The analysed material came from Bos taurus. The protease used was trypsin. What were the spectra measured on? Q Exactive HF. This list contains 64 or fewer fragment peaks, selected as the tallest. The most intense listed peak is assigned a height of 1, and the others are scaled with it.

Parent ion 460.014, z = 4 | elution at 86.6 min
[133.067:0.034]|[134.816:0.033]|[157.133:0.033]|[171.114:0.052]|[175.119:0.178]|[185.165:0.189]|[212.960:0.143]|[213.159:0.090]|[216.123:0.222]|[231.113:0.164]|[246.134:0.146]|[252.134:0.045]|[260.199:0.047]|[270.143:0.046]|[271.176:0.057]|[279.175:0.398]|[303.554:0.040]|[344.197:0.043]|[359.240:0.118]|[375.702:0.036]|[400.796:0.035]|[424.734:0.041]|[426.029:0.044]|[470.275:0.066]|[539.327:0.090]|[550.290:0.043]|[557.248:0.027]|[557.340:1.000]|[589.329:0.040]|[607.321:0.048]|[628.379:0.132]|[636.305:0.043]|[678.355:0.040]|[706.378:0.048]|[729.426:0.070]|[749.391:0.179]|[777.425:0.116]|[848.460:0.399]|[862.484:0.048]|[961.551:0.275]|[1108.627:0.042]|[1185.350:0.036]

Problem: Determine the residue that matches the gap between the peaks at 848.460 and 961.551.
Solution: The two peaks differ by 113.091; this matches leucine or isoleucine (L/I), residue mass 113.084.

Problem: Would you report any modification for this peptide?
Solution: No, none.

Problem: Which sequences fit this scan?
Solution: VLAEHGVAALFTAPTAIR
Confidence: 99%

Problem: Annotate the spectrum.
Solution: 557.34 [y5], 848.46 [b9], 279.18 [y5^2+], 961.55 [b10], 185.17 [a2], 175.12 [y1], 628.38 [y6], 359.24 [y3], 777.43 [b8], 213.16 [b2], 539.33 [y5-H2O], 729.43 [y7], 271.18 [y2-NH3], 171.11 [VA internal], 607.32 [b6], 270.14 [TAP internal], 252.13 [TAP-H2O internal], 1108.63 [b11], 424.73 [b9^2+]

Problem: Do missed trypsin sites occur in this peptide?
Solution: Missed sites: 0.

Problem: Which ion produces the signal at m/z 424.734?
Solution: The annotation at m/z 424.734 is b9^2+, which stands for the first 9 residues (VLAEHGVAA), charge 2+.

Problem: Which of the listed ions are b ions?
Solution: b2, b6, b8, b9, b10 and b11.